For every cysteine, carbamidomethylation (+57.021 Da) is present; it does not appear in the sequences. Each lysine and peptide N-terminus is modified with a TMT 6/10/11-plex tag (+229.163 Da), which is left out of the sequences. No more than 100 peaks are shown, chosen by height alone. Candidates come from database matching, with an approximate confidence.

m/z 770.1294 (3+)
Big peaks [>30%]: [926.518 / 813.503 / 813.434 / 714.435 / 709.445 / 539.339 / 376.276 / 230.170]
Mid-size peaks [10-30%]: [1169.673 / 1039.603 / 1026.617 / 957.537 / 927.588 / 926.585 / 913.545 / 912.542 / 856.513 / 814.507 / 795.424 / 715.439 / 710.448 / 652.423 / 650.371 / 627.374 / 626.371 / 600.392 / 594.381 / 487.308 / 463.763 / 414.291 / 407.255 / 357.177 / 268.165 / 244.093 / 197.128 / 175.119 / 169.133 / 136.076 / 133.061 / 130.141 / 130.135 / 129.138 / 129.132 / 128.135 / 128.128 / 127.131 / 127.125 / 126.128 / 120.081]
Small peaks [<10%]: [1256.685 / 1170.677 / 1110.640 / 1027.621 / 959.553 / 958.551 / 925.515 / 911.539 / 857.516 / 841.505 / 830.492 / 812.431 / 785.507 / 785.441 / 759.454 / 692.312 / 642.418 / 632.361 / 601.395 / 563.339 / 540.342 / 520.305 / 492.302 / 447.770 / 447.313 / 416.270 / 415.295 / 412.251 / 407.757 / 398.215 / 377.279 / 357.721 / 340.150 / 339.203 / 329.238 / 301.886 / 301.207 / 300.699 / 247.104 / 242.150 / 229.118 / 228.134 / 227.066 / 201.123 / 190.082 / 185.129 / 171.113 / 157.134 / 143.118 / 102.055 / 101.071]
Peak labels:
- y1 +K, 376.276
- y2 +Y, 539.339
- y3 +L, 652.423
- y4 +G, 709.445
- y5 +F, 856.513
- y7 +GL, 1026.617
- y14^2+, 911.539
- b1 +V, 329.238
- b2 +S, 416.270
- b3 +A, 487.308
- b4 +L, 600.392
- b5 +N, 714.435
- b6 +V, 813.503
- b7 +L, 926.585
- b9 +QD, 1169.673
- a6, 785.507
- int LQD, 357.177
- imm(Q), 101.071
- imm(F), 120.081
- imm(Y), 136.076
- tag ion, 230.170
- reporter, 126.128
- reporter, 127.125
- reporter, 127.131
- reporter, 128.128
- reporter, 128.135
- reporter, 129.132
- reporter, 129.138
- reporter, 130.135
- reporter, 130.141
- y1 M+1, 377.279
- y2 M+1, 540.342
- b4 M+1, 601.395
- y4 M+1, 710.448
- b5 M+1, 715.439
- b6 M+1, 814.507
- y5 M+1, 857.516
- b7 M+1, 927.588
- y7 M+1, 1027.621
- b9 M+1, 1170.677
Best candidate: VSALNVLQDLGLFGLYK
Reliability: firm, 99%
Other contenders: -
Theoretical neutral mass: 2307.3608 Da
Matched intensity: 58%
Backbone bonds with an ion: 14 of 16
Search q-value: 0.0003
Protein: Electrogenic aspartate/glutamate antiporter SLC25A12, mitochondrial (Slc25a12, Q8BH59)
Residues: 466-482
Neutral mass: 2307.366 Da
Order taken from the database: Q8-D9, G11-L12
Likely interfering peptide: IWISNGGLADIFTVFAK (3+, m/z 770.78): y2 447.313, y3 594.381, b3 642.418, b7 957.537, b10 1256.685

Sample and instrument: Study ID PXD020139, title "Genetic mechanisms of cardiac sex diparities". Derived from Mus musculus. Hearts lysed with or without subcellular fractionation, reduced (TCEP), alkylated (CAM), methanol/chloroform precipitated, trypsin digested, TMT 10-plex labelled (adult) or label-free (e9.5), StageTip or high-pH reversed-phase fractionated into 10 fractions, LC-MS/MS on Q Exactive HF. Sample conditions: material: heart; mixed conditions: sexes and strains or genotypes in one TMT set; fraction: 3. Protein digestion was performed with trypsin. Instrument: Q Exactive HF; fragmentation: HCD.